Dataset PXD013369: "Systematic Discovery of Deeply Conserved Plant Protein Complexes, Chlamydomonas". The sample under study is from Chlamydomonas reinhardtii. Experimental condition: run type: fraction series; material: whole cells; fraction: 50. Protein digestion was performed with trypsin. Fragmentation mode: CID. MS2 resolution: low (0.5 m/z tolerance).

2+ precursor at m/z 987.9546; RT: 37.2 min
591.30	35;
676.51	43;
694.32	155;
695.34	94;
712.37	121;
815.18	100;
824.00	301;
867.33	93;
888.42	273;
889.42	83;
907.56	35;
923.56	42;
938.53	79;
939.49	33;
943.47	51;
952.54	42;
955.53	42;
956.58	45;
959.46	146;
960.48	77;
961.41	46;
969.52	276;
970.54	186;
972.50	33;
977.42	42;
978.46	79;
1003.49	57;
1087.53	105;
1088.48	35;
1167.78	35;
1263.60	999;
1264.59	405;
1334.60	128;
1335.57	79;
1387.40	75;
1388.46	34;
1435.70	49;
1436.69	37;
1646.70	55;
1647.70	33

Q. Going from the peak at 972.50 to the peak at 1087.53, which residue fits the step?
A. The distance between the peaks is 115.03, which fits the residue mass of aspartate (D), 115.03.

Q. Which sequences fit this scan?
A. GLASPNTAPYDPAEAESER
Estimated confidence: confident

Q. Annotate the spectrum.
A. y5 (591.30), b8-18 (694.32), b8 (712.37), y15-18^2+ (815.18), y15^2+ (824.00), y16^2+ (867.33), y8 (888.42), y8 M+1 (889.42), b10-17 (955.53), y18^2+ (959.46), b10 (972.50), y9 (1003.49), b11 (1087.53), b11 M+1 (1088.48), y11 (1263.60), y11 M+1 (1264.59), y12 (1334.60), y12 M+1 (1335.57), y13 (1435.70), y13 M+1 (1436.69), y15 (1646.70), y15 M+1 (1647.70)

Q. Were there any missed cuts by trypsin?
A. No site was missed.

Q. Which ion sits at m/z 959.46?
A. That peak, m/z 959.46, is y18^2+: the last 18 residues (LASPNTAPYDPAEAESER), charge 2+.